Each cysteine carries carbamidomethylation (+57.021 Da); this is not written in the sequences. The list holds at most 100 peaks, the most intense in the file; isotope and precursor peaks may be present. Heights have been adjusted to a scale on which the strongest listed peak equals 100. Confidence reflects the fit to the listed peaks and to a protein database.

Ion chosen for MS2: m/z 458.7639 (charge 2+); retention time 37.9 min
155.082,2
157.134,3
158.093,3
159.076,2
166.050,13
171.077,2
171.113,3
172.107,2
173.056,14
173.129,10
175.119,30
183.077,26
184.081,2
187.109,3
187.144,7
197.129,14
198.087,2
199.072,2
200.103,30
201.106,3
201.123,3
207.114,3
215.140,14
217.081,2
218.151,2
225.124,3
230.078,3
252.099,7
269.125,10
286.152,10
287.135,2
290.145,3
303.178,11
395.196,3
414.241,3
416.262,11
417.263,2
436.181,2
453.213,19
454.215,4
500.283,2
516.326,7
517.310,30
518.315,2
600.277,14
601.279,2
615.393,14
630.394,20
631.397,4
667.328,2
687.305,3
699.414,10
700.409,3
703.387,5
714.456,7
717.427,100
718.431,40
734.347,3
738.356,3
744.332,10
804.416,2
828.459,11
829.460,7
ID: AQSLTLQR (confidence 99%)
Modifications: none
Molecular formula: C38H69N13O13
Monoisotopic mass: 915.5138 Da
Backbone bonds with an ion: 6 of 7
Neutral mass: 915.513 Da
Order not fixed by the main ion series: A1-Q2
Marked peaks: 158.09 y1-NH3; 172.11 a2; 173.13 internal-SL-CO; 175.12 y1; 183.08 b2-NH3; 184.08 b2-NH3 isotope; 187.14 internal-LT-CO; 197.13 internal-LT-H2O; 200.10 b2; 201.11 b2 isotope; 201.12 internal-SL; 215.14 internal-LT; 269.13 b3-H2O; 286.15 y2-NH3; 287.14 b3; 303.18 y2; 414.24 y7-H2O++; 416.26 y3; 417.26 y3 isotope; 500.28 y4-NH3; 517.31 y4; 518.32 y4 isotope; 630.39 y5; 631.40 y5 isotope; 699.41 y6-H2O; 717.43 y6; 718.43 y6 isotope; 828.46 y7-NH3; 829.46 y7-NH3 isotope

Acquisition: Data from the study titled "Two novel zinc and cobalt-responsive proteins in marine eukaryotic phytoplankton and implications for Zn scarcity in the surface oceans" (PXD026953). Recorded for this sample: organism: Thalassiosira pseudonana; strain: CCMP1335; material: whole cells; treatment: cobalt added (no zinc); time: log phase; medium: EDTA-buffered trace metal seawater medium. Proteins were cut into peptides with trypsin. These spectra were measured on Q Exactive.